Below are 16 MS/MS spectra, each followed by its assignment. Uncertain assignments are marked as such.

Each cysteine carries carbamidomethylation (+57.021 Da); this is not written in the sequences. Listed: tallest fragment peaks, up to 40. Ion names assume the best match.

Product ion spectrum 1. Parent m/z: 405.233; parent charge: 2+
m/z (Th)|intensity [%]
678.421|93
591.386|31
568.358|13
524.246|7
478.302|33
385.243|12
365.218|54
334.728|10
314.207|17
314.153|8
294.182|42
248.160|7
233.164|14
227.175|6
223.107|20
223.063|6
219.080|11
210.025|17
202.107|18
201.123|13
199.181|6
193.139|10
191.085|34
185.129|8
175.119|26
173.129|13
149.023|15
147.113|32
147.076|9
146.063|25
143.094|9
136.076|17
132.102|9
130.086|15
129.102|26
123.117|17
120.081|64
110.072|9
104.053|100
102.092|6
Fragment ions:
104.053: imm M
120.081: imm F
129.102: y1-H2O
130.086: y1-NH3
147.113: y1
173.129: int SL-CO
185.129: int IA
191.085: a2
199.181: int LI-CO
201.123: int SL
219.080: b2
227.175: int LI
294.182: y2
314.153: b3-H2O
314.207: int SLI
365.218: y3
385.243: int SLIA
478.302: y4
591.386: y5
678.421: y6
Assignment: MSLIAFK, probability 99%
Matched intensity: 70%; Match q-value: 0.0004; Order not fixed by the main ion series: none

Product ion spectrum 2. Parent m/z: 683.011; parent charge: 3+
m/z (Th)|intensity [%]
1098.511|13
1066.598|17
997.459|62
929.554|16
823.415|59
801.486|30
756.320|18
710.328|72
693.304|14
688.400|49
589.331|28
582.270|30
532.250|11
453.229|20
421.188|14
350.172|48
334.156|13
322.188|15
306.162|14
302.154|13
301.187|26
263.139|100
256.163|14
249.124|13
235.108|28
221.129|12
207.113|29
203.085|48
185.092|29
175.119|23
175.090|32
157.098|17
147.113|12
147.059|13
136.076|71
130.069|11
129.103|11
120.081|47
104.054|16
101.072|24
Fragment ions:
101.072: imm Q
120.081: imm F
129.103: y1-H2O
136.076: imm Y
147.113: y1
207.113: a2
235.108: b2
589.331: y5
688.400: y6
756.320: b7
801.486: y7
Assignment: YAFSTADYAQQLVNSLQK, probability 90%
Matched intensity: 31%; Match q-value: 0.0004; Order not fixed by the main ion series: Y1-A2, F3-D7, Y8-Q11, N14-Q17

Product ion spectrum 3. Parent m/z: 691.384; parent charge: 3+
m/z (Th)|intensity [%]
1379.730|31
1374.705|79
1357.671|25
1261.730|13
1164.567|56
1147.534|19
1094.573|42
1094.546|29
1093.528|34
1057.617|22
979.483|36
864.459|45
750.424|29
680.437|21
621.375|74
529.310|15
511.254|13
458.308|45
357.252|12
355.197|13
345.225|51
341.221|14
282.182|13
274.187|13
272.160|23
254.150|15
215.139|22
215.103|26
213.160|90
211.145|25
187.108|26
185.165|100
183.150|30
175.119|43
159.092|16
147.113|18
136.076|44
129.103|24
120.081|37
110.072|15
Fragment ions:
136.076: imm Y
175.119: y1
183.150: int PL-CO
185.165: a2
211.145: int PL
213.160: b2
215.139: int LT
254.150: int LTG-H2O
272.160: int LTG
274.187: y2
282.182: int PLA
345.225: y3
458.308: y4
511.254: int PLAND
621.375: y5
680.437: b7-H2O
864.459: y7
979.483: y8
1093.528: y9
1147.534: y10-NH3
1164.567: y10
1357.671: y12-NH3
1374.705: y12
Assignment: VILTGLTPLANDNEYIAVR, probability 99%
Matched intensity: 71%; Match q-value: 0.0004; Order not fixed by the main ion series: V1-I2, L3-T7, P8-L9, N13-E14

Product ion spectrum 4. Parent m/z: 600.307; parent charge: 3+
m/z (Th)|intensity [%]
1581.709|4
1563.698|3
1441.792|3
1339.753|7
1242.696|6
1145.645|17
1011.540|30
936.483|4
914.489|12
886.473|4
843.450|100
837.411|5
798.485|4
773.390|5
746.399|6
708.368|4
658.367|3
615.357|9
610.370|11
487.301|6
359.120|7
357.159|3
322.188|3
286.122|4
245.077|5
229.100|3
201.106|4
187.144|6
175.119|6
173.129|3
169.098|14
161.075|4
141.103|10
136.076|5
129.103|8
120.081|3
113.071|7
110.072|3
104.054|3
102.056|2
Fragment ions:
102.056: imm E
104.054: imm M
110.072: imm H
120.081: imm F
175.119: y1
201.106: a2
229.100: b2
322.188: y2
708.368: y5
837.411: y6
936.483: y7
1441.792: y12
Assignment: MPEHLVGVVEEKEFR, probability 90%
Matched intensity: 12%; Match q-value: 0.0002; Order not fixed by the main ion series: M1-P2, H4-V8, E11-E13

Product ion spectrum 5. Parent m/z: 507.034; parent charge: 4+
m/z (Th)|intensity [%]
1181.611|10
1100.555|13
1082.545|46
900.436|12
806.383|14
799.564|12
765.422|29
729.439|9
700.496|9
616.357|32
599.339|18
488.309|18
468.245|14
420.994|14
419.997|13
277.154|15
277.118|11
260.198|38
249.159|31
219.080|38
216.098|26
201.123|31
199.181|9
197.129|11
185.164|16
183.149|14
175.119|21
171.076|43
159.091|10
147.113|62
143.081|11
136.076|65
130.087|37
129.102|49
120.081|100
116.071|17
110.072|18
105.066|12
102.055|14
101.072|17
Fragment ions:
101.072: imm Q
102.055: imm E
110.072: imm H
120.081: imm F
129.102: y1-H2O
130.087: y1-NH3
136.076: imm Y
147.113: y1
197.129: int VP
201.123: int IS
249.159: a2
260.198: y2
277.154: b2
468.245: int PLQE
488.309: y4
599.339: y5-NH3
616.357: y5
765.422: y13-NH3^2
900.436: b7
1082.545: b9-H2O
1100.555: b9
1181.611: b10-H2O
Assignment: IYTTHFHISVPLQEVLK, probability 99%
Matched intensity: 69%; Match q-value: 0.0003; Order not fixed by the main ion series: I1-Y2, T3-H7, I8-S9, V10-L12, E14-V15

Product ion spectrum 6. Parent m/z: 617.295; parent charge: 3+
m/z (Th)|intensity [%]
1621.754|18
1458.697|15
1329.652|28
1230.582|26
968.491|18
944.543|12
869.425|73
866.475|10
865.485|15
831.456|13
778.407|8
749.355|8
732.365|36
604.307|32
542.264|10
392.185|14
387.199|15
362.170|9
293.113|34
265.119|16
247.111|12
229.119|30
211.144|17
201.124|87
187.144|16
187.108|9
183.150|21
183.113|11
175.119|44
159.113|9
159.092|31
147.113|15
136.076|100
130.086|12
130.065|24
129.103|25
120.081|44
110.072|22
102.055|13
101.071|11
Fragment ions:
101.071: imm Q
102.055: imm E
110.072: imm H
120.081: imm F
136.076: imm Y
175.119: y1
201.124: a2
229.119: b2
265.119: int YE-CO
293.113: int YE
362.170: int VFD
392.185: b3
542.264: y10^2
604.307: y6
732.365: y7
749.355: b6-H2O
869.425: y8
968.491: y9
1230.582: y11
1329.652: y12
1458.697: y13
1621.754: y14
Assignment: DLYEVFDVHQSGGVER, probability 99%
Matched intensity: 71%; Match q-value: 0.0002; Order not fixed by the main ion series: D1-L2, S11-E15

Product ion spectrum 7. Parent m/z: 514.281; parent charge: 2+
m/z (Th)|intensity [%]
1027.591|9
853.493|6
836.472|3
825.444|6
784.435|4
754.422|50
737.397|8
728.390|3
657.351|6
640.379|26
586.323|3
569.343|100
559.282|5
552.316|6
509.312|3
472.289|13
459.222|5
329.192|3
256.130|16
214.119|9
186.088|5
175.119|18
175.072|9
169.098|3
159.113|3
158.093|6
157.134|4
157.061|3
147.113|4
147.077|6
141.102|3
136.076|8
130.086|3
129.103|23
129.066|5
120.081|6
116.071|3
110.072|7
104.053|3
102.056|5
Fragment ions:
141.102: int AP-CO
147.077: a2
157.061: b2-H2O
158.093: y1-NH3
169.098: int AP
175.072: b2
175.119: y1
186.088: int NA
214.119: int VN
256.130: b3-H2O
459.222: b5
472.289: y4
552.316: y5-NH3
569.343: y5
640.379: y6
737.397: y7-NH3
754.422: y7
836.472: y8-NH3
853.493: y8
Assignment: SSVNAPPSLR, probability 99%
Matched intensity: 72%; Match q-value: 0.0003; Order not fixed by the main ion series: P7-L9

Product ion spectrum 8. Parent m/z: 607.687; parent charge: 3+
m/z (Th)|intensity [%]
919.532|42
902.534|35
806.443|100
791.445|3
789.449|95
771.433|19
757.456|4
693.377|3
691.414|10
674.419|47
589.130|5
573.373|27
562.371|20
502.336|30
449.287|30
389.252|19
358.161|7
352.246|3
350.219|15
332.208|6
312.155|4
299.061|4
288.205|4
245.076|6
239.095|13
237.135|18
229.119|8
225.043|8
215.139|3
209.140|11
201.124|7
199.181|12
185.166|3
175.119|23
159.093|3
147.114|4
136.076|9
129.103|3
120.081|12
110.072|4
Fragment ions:
110.072: imm H
175.119: y1
201.124: int DI-CO
209.140: a2
215.139: int LT
229.119: int DI
237.135: b2
245.076: int ED
288.205: y2
332.208: b3-H2O
350.219: b3
358.161: int LED
389.252: y3
449.287: b4
502.336: y4
562.371: b5
573.373: y5
674.419: y6
691.414: b6
771.433: y7-H2O
789.449: y7
806.443: b7
902.534: y8
919.532: b8
Assignment: HVLVLEDILDTALTLR, probability 99%
Matched intensity: 86%; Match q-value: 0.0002; Order not fixed by the main ion series: H1-V2

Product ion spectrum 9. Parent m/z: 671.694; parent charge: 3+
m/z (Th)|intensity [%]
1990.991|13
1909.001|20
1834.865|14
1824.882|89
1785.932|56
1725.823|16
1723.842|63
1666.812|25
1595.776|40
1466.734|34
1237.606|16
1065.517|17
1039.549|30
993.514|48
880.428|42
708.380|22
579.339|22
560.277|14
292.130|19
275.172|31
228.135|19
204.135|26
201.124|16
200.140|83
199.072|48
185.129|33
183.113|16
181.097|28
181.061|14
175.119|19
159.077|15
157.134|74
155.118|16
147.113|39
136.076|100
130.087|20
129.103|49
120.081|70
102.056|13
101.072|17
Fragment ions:
101.072: imm Q
102.056: imm E
129.103: y1-H2O
130.087: y1-NH3
147.113: y1
200.140: a2
228.135: b2
579.339: y10^2
1785.932: y15
Assignment: NINEQQEKNDLQVSLLK, probability 60%

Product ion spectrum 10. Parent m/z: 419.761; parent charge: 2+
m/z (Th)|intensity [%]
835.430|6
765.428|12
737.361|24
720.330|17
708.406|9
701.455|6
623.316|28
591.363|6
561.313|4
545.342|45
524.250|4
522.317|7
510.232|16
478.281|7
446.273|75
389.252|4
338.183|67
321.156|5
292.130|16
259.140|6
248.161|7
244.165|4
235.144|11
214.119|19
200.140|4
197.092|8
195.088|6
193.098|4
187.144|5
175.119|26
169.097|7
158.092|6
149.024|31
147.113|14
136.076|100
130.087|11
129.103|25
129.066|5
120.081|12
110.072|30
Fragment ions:
110.072: imm H
129.103: y1-H2O
130.087: y1-NH3
147.113: y1
195.088: b2
248.161: y2
478.281: b5
591.363: b6
701.455: y7
Assignment: HGLLGLTK, probability 90%
Matched intensity: 16%; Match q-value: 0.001; Order not fixed by the main ion series: L3-G5

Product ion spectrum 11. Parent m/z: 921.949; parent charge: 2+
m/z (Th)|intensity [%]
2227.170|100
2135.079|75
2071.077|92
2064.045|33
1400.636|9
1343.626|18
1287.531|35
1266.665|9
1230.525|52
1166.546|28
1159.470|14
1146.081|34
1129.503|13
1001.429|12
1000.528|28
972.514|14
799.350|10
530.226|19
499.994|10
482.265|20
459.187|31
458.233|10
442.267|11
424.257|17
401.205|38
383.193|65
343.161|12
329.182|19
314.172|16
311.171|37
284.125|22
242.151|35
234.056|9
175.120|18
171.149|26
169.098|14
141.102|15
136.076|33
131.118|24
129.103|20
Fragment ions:
171.149: a2
175.120: y1
314.172: b3
383.193: b4-H2O
401.205: b4
442.267: int VITQ
482.265: b5-H2O
799.350: y6
1001.429: y8
1129.503: y9
1166.546: y10-CH4SO
1230.525: y10
1343.626: y11
Assignment: VVDSVITQTTFSNM(+15.99)ER, probability 99%
Matched intensity: 30%; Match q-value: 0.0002; Order not fixed by the main ion series: V1-D3, F11-E15

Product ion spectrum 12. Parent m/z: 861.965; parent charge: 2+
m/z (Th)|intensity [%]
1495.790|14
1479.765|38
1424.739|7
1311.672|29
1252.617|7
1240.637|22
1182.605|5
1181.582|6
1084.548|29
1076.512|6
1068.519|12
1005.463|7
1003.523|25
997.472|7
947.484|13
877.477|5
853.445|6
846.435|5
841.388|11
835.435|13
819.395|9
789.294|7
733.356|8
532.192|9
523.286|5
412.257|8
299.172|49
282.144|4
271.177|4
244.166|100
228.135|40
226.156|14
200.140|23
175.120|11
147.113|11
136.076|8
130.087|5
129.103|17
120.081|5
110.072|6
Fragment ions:
110.072: imm H
129.103: y1-H2O
130.087: y1-NH3
147.113: y1
200.140: a2
226.156: y2-H2O
228.135: b2
244.166: y2
271.177: a3
282.144: b3-NH3
299.172: b3
412.257: b4
523.286: b6-NH3
733.356: y6
846.435: y7
853.445: parent-NH3^2
947.484: y8
1084.548: y9
1240.637: y11
1311.672: y12
1479.765: b14
1495.790: y14
Assignment: NLALAGVHTITLCDPK, probability 99%
Matched intensity: 74%; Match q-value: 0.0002; Order not fixed by the main ion series: N1-L2, G6-V7, T11-D14

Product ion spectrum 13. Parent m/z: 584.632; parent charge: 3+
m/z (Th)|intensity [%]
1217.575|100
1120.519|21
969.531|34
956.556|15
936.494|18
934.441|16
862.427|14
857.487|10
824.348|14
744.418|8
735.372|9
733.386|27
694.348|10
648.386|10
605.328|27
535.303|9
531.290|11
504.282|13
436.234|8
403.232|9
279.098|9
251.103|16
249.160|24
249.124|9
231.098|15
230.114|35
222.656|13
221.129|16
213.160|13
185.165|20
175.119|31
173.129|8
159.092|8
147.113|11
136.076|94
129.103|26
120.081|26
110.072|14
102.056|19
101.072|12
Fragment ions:
101.072: imm Q
102.056: imm E
120.081: imm F
175.119: y1
221.129: a2
230.114: int GAT
249.124: b2
403.232: y3
504.282: y4
605.328: y5
733.386: y7
862.427: y8
Assignment: TFTQIVAEEGATTVER, probability 90%
Matched intensity: 30%; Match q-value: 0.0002; Order not fixed by the main ion series: T1-F2, T3-E8, G10-A11, V14-E15

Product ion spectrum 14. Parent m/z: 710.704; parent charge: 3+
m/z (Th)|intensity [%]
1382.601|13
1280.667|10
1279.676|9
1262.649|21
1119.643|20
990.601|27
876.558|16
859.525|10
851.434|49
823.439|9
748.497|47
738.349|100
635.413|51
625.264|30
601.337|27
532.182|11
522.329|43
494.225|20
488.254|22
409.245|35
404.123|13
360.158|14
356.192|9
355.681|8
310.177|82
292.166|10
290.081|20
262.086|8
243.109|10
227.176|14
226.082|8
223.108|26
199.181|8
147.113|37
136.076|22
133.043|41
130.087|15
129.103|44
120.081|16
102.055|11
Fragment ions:
102.055: imm E
129.103: y1-H2O
130.087: y1-NH3
133.043: imm C(cam)
136.076: imm Y
147.113: y1
199.181: int LI-CO
223.108: a2
227.176: int LI
243.109: int NQ
262.086: int CE-CO
290.081: int CE
292.166: y2-H2O
310.177: y2
356.192: int NQL
360.158: int DML
404.123: int CEN
409.245: y3
488.254: int KDML
494.225: b4
522.329: y4
532.182: int CENQ
625.264: b5
635.413: y5
738.349: b6
748.497: y6
823.439: a7
851.434: b7
859.525: y7-NH3
876.558: y7
990.601: y8
1119.643: y9
1262.649: y10-NH3
1279.676: y10
1382.601: b11
Assignment: SYKDMLICENQLLLVYK, probability 99%
Matched intensity: 93%; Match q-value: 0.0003; Order not fixed by the main ion series: S1-D4

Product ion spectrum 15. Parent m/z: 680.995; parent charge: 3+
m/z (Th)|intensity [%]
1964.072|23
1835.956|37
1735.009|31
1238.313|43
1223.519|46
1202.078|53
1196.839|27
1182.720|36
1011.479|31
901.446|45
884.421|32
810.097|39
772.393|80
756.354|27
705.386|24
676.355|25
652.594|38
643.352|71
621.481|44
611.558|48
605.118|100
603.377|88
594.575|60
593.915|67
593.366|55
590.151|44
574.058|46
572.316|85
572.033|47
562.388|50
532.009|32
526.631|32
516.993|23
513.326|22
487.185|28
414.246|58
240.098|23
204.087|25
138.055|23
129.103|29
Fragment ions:
414.246: y4
572.316: y6
643.352: y7
756.354: b7
772.393: y8
884.421: b8
901.446: y9
1011.479: y10-H2O
Assignment: KGNAEQQQQQEEASAPAAR, probability 90%
Matched intensity: 25%; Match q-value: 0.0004; Order not fixed by the main ion series: K1-Q7, S14-A15, P16-R19

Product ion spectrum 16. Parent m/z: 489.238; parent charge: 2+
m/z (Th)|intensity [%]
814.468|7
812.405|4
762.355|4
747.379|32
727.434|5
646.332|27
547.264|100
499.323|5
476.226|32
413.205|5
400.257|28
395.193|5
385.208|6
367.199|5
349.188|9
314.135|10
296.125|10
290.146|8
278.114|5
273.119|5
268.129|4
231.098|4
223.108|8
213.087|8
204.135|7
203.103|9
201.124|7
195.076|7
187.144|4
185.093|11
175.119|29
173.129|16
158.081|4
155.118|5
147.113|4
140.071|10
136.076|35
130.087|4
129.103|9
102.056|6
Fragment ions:
102.056: a1
173.129: int TV-CO
175.119: y1
201.124: int TV
203.103: a2
213.087: b2-H2O
231.098: b2
273.119: y2-NH3
290.146: y2
314.135: b3-H2O
413.205: b4-H2O
476.226: y3
547.264: y4
646.332: y5
747.379: y6
Assignment: ETTVAWDR, probability 99%
Matched intensity: 59%; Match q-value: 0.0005; Order not fixed by the main ion series: E1-T2

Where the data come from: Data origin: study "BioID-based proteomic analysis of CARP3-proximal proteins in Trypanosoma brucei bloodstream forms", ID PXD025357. Species of origin: Trypanosoma brucei. Proteins were proteolysed with trypsin. Instrument of acquisition: Q Exactive. Fragments with a clear isotope pattern were recalculated as singly charged ions.